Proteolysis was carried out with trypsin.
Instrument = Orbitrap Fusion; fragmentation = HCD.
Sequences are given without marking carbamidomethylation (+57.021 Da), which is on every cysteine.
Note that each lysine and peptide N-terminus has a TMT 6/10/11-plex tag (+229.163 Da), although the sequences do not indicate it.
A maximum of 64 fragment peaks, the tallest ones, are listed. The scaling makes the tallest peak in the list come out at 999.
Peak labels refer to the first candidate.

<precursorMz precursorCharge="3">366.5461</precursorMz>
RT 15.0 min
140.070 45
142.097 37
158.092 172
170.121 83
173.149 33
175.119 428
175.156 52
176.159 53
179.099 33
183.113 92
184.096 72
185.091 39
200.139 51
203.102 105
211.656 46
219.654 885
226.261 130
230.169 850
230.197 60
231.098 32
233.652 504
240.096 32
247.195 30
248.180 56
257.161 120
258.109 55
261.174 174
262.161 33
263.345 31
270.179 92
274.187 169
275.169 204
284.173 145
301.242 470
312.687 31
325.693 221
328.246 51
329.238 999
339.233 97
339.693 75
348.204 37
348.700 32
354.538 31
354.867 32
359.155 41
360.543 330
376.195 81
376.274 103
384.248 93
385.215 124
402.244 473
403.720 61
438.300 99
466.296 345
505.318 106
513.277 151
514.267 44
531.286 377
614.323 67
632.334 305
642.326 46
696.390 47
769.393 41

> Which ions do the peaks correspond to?
* 175.12 = y1 +R
* 274.19 = y2 +V
* 402.24 = y3 +Q
* 531.29 = y4 +E
* 632.33 = y5 +T
* 769.39 = y6 +H
* 329.24 = b1 +V
* 466.30 = b2 +H
* 233.65 = b2^2
* 284.17 = b3^2 +T
* 696.39 = b4 +E
* 348.70 = b4^2
* 158.09 = y1-NH3
* 257.16 = y2-NH3
* 385.22 = y3-NH3
* 513.28 = y4-H2O
* 614.32 = y5-H2O
* 376.20 = y6-H2O^2
* 275.17 = b3-H2O^2
* 339.69 = b4-H2O^2
* 403.72 = b5-H2O^2
* 301.24 = a1
* 438.30 = a2
* 360.54 = precursor-H2O^3
* 203.10 = int. TE-CO
* 231.10 = int. TE
* 240.10 = int. EQ-H2O
* 258.11 = int. EQ
* 359.16 = int. TEQ
* 230.17 = cleaved tag

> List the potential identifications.
VHTEQVR
Confidence: 0.99

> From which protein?
U6 snRNA phosphodiesterase 1 (USB1, Q9BQ65), residues 246 to 252.

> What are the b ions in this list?
b1, b2, b3 and b4.